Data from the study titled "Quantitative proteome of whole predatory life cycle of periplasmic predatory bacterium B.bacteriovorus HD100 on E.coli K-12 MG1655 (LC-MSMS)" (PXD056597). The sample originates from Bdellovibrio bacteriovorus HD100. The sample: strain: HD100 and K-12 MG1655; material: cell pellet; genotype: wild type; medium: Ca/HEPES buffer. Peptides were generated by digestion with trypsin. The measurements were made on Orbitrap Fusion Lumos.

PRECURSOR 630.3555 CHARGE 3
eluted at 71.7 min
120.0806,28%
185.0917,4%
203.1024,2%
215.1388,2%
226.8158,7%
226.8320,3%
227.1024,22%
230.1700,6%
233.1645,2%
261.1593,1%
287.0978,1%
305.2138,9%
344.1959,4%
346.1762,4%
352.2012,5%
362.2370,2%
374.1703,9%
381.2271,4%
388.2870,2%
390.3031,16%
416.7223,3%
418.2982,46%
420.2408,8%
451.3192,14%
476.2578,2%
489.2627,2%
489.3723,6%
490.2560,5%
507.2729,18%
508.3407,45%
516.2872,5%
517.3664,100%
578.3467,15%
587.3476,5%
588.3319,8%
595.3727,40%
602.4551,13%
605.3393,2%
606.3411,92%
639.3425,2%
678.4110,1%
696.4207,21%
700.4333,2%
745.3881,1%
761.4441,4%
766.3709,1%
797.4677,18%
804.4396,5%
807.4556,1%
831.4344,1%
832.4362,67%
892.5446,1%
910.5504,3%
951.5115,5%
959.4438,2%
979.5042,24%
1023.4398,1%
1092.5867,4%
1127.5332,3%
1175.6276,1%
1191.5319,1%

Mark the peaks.
120.08: F immonium, 185.09: int. TT-H2O, 203.10: int. TT, 215.14: int. LT, 227.10: int. PE, 233.16: int. FL-CO, 261.16: int. FL, 305.21: intact tag, 374.17: int. PEF, 420.24: b(1), 451.32: y(1), 489.26: b(2)-H2O, 507.27: b(2), 508.34: y(2), 578.35: a(3), 588.33: b(3)-H2O, 595.37: y(3), 606.34: b(3), 678.41: y(4)-H2O, 696.42: y(4), 797.47: y(5), 804.44: a(5), 832.44: b(5), 892.54: y(6)-H2O, 910.55: y(6), 951.51: a(6), 979.50: b(6), 1092.59: b(7), 1175.63: b(8)-H2O

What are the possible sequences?
(tmtpro)-DSVPEFLTTSGK(tmtpro)
Posterior probability: 99%
Likely interfering peptide: (tmtpro)-GPQLPAPNM(ox)LMMDR [z=3] - 587.35: b(3), 700.43: b(4), 1023.44: y(8), 1191.53: y(10)